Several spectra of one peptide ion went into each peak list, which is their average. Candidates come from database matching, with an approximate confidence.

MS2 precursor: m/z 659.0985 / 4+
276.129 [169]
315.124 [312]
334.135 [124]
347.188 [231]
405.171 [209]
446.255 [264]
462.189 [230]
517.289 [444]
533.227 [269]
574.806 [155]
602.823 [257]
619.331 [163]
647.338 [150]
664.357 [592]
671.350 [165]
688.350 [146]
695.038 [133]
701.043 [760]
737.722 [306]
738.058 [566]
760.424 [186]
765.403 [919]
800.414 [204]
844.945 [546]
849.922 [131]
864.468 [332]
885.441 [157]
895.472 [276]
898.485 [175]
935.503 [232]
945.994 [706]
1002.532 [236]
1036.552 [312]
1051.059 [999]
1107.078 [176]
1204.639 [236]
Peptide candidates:
1. AFGEQPITTPHIHPATAVTFAVAEK | 0.99
Mods: none; Backbone bonds with an ion: 17 of 24; Stretches of unproven order: A1-G3, P10-I12, P14-A15, A23-K25
What each peak is: y20^2 1051.059, y7 765.403, y20^3 701.043, y18^2 945.994, y6 664.357, y16^2 844.945, y5 517.289, y8 864.468, y10 1036.552, internal GEQ 315.124, y17^2 895.472, b5 533.227, y4 446.255, y12^2 602.823, y19^2 1002.532, y12 1204.639, y9 935.503, y3 347.188, internal FGEQ 462.189, b4 405.171, b3 276.129, y13^2 671.350, b17^2 885.441, internal PITTPH 647.338, b16^2 849.922, internal FGE 334.135

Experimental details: Source species: Zea mays. Fragmentation method: CID.